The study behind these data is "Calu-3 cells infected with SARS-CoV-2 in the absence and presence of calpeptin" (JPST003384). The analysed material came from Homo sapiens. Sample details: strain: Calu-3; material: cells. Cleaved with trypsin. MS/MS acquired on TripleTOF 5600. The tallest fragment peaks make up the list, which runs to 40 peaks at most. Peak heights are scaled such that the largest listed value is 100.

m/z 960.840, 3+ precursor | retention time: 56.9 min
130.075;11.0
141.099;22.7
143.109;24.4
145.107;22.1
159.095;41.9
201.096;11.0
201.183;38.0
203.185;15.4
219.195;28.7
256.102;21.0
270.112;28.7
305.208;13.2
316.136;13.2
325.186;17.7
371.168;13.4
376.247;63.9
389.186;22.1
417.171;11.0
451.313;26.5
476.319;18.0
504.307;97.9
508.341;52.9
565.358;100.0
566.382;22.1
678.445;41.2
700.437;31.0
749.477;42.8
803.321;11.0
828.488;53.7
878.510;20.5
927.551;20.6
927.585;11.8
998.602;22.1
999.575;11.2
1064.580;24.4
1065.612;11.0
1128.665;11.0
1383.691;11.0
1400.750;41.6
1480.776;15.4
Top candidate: [iTRAQ8plex]-AQPVQVAEGSEPDGFWEALGGK[iTRAQ8plex] (99%)
Calculated monoisotopic mass: 2879.4915 Da | Backbone bonds with an ion: 13 of 21 | Protein: Gelsolin (GSN, P06396) | Organism: Homo sapiens | Precursor neutral mass: 2879.498 Da
Peak assignments: 565.36 = y3, 504.31 = b2, 376.25 = b1, 828.49 = b5, 508.34 = y2, 749.48 = y5, 1400.75 = b11, 678.45 = y4, 700.44 = b4, 451.31 = y1, 998.60 = b7, 927.55 = b6, 878.51 = y6, 476.32 = a2, 325.19 = int. QPV, 1480.78 = y11, 1383.69 = b11-NH3